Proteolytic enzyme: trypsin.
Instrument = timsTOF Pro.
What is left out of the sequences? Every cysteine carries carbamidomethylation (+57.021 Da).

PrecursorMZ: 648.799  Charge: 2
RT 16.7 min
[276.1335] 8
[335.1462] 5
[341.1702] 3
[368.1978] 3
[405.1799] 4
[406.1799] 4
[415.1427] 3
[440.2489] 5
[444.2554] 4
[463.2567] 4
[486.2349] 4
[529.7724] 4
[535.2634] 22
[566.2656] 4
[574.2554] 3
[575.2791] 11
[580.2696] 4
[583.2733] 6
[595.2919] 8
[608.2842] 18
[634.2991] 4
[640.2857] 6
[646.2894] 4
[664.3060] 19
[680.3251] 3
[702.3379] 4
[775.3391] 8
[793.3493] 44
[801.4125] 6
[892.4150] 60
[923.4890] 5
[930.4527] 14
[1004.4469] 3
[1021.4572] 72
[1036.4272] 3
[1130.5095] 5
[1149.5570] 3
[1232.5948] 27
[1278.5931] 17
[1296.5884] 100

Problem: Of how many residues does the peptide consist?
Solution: Number of residues: 10.

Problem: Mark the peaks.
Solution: y2 335.1462 | y4 535.2634 | y5 664.3060 | y6 793.3493 | y7 892.4150 | y8 1021.4572 | y9 1149.5570 | y9²⁺ 575.2791 | b2 276.1335 | b3 405.1799 | y5-H2O 646.2894 | y6-H2O 775.3391 | b4-CH4SO 440.2489 | b4-H2O 486.2349 | precursor-NH3²⁺ 640.2857 | precursor 1296.5884

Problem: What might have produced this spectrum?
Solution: M(ox)KEVEESICR, 99%

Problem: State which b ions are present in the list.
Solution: b2 and b3.

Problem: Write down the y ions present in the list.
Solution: y2, y4, y5, y6, y7, y8 and y9.

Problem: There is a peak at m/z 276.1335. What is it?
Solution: The annotation at m/z 276.1335 is b2, which stands for the first 2 residues (MK), charge 1+.

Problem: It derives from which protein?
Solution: Alpha-1-antitrypsin homolog (LOC113121172, A0A6P6RNI1, Carassius auratus), residues 293 to 302; number of other genes with the same peptide: 1.